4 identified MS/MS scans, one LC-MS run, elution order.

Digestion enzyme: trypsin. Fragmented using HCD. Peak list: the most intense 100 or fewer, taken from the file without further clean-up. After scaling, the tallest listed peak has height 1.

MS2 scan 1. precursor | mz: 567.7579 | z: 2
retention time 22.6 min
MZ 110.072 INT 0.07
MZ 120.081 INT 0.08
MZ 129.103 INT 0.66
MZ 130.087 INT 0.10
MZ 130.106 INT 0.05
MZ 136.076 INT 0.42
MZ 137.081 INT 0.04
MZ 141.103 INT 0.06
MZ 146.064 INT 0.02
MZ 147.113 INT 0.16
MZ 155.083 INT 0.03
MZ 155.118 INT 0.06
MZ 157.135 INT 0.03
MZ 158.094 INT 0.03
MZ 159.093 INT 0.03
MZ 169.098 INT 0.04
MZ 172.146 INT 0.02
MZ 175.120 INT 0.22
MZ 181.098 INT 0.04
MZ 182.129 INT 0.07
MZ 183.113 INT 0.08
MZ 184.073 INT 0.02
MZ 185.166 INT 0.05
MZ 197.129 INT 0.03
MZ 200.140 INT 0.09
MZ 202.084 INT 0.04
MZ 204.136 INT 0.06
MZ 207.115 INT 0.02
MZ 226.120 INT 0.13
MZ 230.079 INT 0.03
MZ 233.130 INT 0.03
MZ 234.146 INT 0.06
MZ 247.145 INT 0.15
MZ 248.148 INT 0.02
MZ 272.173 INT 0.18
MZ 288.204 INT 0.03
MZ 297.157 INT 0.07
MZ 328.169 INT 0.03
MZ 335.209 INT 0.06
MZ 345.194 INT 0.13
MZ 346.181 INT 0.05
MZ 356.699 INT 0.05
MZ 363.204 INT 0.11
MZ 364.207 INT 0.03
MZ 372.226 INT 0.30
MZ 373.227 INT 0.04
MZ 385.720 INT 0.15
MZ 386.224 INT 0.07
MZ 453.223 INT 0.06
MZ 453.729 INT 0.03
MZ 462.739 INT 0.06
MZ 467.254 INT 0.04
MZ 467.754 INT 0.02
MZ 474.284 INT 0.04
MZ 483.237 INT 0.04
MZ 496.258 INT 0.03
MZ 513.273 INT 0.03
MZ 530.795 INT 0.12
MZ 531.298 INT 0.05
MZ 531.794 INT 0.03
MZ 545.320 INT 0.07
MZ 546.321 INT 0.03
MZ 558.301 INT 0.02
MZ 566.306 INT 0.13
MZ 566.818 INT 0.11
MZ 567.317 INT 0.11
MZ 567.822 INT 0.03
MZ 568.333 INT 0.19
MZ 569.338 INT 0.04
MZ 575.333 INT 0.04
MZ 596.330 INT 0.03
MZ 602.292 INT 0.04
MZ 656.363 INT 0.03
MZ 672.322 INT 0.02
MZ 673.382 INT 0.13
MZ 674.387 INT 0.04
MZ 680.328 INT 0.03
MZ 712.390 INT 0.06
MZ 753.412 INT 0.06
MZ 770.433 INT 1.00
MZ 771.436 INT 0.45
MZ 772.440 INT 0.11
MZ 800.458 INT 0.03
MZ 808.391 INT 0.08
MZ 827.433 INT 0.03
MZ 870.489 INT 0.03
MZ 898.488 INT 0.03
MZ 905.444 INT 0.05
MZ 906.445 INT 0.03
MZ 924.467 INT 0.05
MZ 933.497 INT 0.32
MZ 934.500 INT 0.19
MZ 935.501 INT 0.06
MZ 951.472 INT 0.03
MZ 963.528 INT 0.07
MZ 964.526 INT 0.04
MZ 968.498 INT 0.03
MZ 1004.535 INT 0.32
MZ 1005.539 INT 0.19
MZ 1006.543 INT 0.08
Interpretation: NDPGASIDSMK
Estimated probability: 90%
Close rivals: none in contention
Molecular formula: C45H75N13O19S
Fragment assignments:
ion	m/z
y_1-H2O	129.103
y_1-NH3	130.087
y_1-H2O isotope	130.106
y_1	147.113
a_2	202.084
b_2	230.079
y_5++	297.157
y_9++	453.223
y_9++ isotope	453.729
y_6	680.328
y_8	808.391
y_9	905.444
y_9 isotope	906.445
Likely co-fragmented peptide: KAYPQAWIR/2 at m/z 566.82, with y_1 175.120, b_2 200.140, y_2 288.204, b_3 363.204, y_3 474.284, y_4 545.320, y_5 673.382, y_6 770.433, y_7 933.497, y_8 1004.535

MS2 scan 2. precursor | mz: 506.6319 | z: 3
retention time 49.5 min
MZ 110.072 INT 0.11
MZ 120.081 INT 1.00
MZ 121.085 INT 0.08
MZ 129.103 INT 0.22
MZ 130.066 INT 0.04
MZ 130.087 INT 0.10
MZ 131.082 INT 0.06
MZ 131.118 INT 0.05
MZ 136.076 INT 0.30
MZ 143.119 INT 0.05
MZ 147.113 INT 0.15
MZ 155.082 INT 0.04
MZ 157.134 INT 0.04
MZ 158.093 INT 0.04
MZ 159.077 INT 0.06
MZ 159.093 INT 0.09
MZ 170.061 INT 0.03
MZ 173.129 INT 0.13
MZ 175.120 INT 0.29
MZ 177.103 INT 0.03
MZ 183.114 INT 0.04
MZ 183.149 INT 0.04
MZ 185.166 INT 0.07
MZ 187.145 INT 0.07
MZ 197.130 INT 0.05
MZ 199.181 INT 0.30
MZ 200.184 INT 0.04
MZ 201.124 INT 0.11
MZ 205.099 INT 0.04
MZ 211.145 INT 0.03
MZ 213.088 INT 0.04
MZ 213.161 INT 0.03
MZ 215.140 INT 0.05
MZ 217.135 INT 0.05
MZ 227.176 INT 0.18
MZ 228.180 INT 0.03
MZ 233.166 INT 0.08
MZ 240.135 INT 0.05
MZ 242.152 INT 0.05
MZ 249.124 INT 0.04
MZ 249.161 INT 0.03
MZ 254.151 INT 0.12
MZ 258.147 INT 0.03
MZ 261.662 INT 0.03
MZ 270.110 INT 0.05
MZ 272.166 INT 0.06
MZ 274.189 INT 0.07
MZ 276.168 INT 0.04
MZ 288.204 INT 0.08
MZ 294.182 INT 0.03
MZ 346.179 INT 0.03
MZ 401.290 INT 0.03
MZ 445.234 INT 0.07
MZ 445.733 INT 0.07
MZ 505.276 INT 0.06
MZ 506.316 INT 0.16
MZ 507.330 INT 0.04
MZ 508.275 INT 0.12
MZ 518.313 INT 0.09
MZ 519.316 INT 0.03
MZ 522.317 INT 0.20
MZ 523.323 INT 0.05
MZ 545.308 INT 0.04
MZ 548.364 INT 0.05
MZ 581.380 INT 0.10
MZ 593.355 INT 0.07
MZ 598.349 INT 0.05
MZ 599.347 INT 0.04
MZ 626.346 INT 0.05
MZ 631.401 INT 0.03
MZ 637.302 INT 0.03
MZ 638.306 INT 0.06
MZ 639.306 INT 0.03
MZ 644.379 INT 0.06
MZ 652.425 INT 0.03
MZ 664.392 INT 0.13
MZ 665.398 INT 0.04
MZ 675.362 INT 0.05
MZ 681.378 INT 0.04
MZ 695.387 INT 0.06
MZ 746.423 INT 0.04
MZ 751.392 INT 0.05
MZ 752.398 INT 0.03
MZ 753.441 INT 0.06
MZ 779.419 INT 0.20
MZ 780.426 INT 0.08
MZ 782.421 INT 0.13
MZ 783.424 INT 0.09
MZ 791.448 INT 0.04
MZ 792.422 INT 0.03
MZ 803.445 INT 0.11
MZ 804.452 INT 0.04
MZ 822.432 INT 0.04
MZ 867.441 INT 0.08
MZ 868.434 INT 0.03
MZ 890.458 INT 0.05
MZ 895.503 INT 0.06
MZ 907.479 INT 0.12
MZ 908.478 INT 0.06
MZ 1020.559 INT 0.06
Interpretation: ASILLLQDAAPHLR
Estimated probability: 99%
Close rivals: none in contention
Molecular formula: C68H116N20O19
Fragment assignments:
ion	m/z
imm(H)	110.072
a_2	131.082
y_1-NH3	158.093
b_2	159.077
y_1	175.120
AAP internal	240.135
b_3-H2O	254.151
y_4++	261.662
y_2	288.204
y_8-H2O++	445.234
y_8-NH3++	445.733
y_4	522.317
y_4 isotope	523.323
y_5	593.355
y_6	664.392
y_6 isotope	665.398
y_7	779.419
y_7 isotope	780.426
y_8-NH3	890.458
y_8	907.479
y_8 isotope	908.478
y_9	1020.559

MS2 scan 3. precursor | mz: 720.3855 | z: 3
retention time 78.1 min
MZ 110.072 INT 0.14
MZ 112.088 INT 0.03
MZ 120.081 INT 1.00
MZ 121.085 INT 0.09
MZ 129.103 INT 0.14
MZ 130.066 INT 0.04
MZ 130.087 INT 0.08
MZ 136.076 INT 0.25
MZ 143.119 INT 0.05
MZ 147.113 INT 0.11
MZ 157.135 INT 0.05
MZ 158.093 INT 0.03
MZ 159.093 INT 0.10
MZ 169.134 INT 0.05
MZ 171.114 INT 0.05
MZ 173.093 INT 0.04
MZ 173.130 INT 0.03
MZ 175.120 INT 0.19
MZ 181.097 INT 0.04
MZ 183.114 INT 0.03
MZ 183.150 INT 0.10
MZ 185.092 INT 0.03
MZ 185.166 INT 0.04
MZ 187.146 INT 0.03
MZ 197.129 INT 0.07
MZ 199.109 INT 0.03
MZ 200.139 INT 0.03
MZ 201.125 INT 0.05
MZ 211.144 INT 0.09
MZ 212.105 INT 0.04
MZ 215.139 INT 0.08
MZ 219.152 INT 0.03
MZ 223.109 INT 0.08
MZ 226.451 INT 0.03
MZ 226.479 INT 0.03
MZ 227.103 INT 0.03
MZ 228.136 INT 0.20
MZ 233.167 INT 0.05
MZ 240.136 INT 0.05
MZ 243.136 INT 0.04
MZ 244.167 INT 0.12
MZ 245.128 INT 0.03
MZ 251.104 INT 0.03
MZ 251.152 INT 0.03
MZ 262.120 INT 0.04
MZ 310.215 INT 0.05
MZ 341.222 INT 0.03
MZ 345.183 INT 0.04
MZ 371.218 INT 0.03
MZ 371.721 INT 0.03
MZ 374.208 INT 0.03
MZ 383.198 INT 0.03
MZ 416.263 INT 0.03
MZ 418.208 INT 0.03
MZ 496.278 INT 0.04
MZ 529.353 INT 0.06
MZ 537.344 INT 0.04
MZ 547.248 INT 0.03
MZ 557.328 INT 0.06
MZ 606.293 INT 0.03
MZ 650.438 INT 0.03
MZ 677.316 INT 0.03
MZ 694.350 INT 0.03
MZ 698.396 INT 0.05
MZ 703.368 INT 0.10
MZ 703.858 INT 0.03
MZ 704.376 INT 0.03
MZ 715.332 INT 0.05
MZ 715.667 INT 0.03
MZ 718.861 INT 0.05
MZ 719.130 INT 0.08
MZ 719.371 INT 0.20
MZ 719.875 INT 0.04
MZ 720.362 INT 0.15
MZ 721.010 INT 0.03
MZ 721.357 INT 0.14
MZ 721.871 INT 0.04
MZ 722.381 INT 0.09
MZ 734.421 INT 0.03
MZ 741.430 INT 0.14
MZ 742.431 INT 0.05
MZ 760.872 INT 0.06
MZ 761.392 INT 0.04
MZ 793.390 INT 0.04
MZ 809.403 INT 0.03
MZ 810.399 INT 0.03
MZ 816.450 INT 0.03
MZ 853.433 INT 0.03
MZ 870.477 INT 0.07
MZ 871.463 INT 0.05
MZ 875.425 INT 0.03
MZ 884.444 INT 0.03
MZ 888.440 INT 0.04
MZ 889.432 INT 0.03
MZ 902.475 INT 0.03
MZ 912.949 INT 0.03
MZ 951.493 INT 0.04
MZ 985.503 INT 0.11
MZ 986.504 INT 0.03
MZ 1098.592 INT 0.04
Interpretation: SYPIYIGPGLLDEPDLLQR
Estimated probability: 90%
Close rivals: none in contention
Molecular formula: C100H155N23O30
Fragment assignments:
ion	m/z
imm(R-NH3)	112.088
imm(Y)	136.076
y_1-NH3	158.093
y_1	175.120
GPG internal	212.105
a_2	223.109
b_2	251.104
y_6++	371.218
y_6++ isotope	371.721
YPI internal	374.208
y_3	416.263
PGLLD internal	496.278
y_4	529.353
b_5-H2O	606.293
y_13-NH3++	703.368
y_6	741.430
y_6 isotope	742.431
y_7-NH3	853.433
y_7	870.477
y_8	985.503
y_8 isotope	986.504
y_9	1098.592

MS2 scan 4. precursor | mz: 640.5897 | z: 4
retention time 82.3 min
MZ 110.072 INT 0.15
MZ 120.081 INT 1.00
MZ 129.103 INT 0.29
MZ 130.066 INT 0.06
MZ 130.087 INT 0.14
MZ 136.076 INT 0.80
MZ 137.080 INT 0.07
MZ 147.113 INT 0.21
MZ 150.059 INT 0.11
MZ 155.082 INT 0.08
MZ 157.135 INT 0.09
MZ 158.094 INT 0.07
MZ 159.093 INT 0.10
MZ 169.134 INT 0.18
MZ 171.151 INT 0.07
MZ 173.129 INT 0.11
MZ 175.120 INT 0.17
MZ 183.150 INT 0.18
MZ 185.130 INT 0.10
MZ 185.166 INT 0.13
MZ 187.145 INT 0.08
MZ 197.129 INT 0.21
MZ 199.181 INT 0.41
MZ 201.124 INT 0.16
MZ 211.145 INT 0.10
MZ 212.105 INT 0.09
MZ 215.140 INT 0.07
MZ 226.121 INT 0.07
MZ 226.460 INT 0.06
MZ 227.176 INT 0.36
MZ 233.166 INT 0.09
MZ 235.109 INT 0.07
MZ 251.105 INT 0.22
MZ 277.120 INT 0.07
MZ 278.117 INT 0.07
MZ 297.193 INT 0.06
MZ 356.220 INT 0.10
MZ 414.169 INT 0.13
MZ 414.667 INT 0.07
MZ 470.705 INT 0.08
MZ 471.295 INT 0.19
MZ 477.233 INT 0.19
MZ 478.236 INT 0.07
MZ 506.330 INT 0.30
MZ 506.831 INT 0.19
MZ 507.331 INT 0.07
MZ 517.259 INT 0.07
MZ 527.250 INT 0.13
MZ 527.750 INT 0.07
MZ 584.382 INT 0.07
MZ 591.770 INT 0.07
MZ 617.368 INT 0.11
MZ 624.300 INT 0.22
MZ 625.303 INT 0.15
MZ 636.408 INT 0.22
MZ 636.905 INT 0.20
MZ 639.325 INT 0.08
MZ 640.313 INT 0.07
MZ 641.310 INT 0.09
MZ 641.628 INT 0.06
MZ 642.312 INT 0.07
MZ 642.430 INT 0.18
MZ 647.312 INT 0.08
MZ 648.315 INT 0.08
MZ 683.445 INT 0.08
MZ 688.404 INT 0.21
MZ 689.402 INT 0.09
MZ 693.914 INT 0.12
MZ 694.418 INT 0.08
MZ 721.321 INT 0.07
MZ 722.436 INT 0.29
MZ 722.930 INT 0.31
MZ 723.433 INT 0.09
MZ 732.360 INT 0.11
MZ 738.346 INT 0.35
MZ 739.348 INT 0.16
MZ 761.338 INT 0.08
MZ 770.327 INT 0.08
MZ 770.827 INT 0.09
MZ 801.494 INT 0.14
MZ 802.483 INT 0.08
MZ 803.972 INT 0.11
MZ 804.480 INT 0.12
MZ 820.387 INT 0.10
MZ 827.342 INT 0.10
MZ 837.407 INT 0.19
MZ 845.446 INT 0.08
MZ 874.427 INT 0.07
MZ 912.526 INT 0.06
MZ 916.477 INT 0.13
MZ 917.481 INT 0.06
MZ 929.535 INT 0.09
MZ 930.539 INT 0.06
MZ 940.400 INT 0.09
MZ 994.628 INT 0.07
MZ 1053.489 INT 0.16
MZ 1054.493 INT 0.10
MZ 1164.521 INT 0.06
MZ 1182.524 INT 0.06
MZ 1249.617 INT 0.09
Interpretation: LAQSFEYNYGDFIPILRPFLR
Estimated probability: 90%
Close rivals: none in contention
Molecular formula: C123H179N29O31
Fragment assignments:
ion	m/z
imm(F)	120.081
imm(Y)	136.076
imm(Y) isotope	137.080
a_2	157.135
y_1-NH3	158.094
y_1	175.120
b_2	185.130
y_8++	506.330
y_8++ isotope	506.831
y_8++ 2nd isotope	507.331
y_10++	636.408
y_10++ isotope	636.905
y_11++	693.914
y_11++ isotope	694.418
y_12++	722.436
y_6	801.494
y_13++	803.972
y_13++ isotope	804.480
y_8-NH3	994.628